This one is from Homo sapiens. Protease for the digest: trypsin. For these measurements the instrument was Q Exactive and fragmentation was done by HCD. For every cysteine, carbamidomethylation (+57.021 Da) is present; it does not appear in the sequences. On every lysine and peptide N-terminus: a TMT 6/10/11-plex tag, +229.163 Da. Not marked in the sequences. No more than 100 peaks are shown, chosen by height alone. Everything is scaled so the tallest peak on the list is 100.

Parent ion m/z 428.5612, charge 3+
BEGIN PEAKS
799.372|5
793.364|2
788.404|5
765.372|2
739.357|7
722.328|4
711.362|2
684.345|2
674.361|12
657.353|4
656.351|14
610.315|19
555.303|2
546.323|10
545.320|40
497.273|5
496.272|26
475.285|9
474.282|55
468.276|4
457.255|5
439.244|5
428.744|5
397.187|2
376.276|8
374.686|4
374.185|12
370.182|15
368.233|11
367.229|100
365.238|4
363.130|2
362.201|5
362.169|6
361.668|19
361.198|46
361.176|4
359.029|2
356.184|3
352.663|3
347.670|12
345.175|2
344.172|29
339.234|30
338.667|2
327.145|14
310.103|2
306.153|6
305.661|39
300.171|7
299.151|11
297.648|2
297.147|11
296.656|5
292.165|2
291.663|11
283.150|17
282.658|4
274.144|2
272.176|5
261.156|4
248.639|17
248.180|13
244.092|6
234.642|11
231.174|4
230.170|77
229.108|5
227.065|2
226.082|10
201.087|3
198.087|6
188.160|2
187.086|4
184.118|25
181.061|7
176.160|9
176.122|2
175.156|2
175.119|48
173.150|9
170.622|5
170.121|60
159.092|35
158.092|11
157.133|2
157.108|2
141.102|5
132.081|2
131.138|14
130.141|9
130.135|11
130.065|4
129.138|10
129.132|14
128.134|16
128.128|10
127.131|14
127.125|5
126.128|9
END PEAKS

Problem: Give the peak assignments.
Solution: 126.128 -> reporter, 127.125 -> reporter, 127.131 -> reporter, 128.128 -> reporter, 128.134 -> reporter, 129.132 -> reporter, 129.138 -> reporter, 130.135 -> reporter, 130.141 -> reporter, 131.138 -> reporter, 157.108 -> y1-H2O, 158.092 -> y1-NH3, 159.092 -> immonium W, 175.119 -> y1, 176.122 -> y1 M+1, 184.118 -> b1++, 201.087 -> int. EA, 226.082 -> int. EN-H2O, 230.170 -> cleaved tag, 231.174 -> cleaved tag M+1, 244.092 -> int. EN, 248.639 -> b2++, 272.176 -> int. LW-CO, 296.656 -> b3-H2O++, 297.147 -> b3-NH3++, 297.648 -> b3-NH3++ M+1, 300.171 -> int. LW, 305.661 -> b3++, 339.234 -> a1, 344.172 -> y2-NH3, 345.175 -> y2-NH3 M+1, 361.176 -> b4-H2O++, 361.198 -> y2, 361.668 -> b4-NH3++, 362.169 -> b4-NH3++ M+1, 362.201 -> y2 M+1, 367.229 -> b1, 368.233 -> b1 M+1, 370.182 -> b4++, 397.187 -> b5-NH3++, 457.255 -> y3-NH3, 468.276 -> a2, 474.282 -> y3, 475.285 -> y3 M+1, 496.272 -> b2, 497.273 -> b2 M+1, 545.320 -> y4, 546.323 -> y4 M+1, 610.315 -> b3, 656.351 -> y5-H2O, 657.353 -> y5-H2O M+1, 674.361 -> y5, 711.362 -> a4, 722.328 -> b4-NH3, 739.357 -> b4, 788.404 -> y6, 793.364 -> b5-NH3

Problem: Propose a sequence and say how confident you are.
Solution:
1. HENEALWR | 99%

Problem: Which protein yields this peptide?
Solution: Heat shock factor protein 1 (HSF1, Q00613), residues 163 to 170.